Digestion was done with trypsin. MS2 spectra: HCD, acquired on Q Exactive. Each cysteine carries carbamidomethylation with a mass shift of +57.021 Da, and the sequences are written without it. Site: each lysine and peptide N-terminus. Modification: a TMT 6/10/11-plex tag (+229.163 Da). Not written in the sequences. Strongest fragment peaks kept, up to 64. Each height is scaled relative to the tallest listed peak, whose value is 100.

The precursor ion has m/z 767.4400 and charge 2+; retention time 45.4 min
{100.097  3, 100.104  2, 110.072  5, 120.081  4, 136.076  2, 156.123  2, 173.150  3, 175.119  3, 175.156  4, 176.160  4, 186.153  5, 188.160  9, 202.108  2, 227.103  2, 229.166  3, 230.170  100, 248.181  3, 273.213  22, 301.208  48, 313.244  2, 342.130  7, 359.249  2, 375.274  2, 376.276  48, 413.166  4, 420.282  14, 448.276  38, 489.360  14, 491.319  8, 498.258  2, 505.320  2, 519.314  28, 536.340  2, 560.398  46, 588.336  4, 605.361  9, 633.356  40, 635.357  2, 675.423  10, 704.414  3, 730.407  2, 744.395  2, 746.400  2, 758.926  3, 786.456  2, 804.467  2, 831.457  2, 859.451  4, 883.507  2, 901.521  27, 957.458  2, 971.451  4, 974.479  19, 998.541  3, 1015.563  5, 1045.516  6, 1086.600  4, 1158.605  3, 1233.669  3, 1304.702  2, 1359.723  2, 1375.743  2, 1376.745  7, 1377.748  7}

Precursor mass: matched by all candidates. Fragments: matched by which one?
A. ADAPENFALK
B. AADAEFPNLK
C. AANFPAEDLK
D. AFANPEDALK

It's D: AFANPEDALK.

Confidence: very high
Peak annotations: imm(F) (120.081), int. PE (227.103), tag ion (230.170), a1+ (273.213), b1+ (301.208), int. PED (342.130), y1-NH3+ (359.249), y1+ (376.276), int. PEDA (413.166), a2+ (420.282), b2+ (448.276), y2+ (489.360), a3+ (491.319), b3+ (519.314), y3+ (560.398), a4+ (605.361), b4+ (633.356), y4+ (675.423), b5+ (730.407), parent-NH3++ (758.926), y5-H2O+ (786.456), y5+ (804.467), a6+ (831.457), b6+ (859.451), y6-H2O+ (883.507), y6+ (901.521), b7-NH3+ (957.458), b7+ (974.479), y7-NH3+ (998.541), y7+ (1015.563), b8+ (1045.516), y8+ (1086.600), b9+ (1158.605), y9+ (1233.669)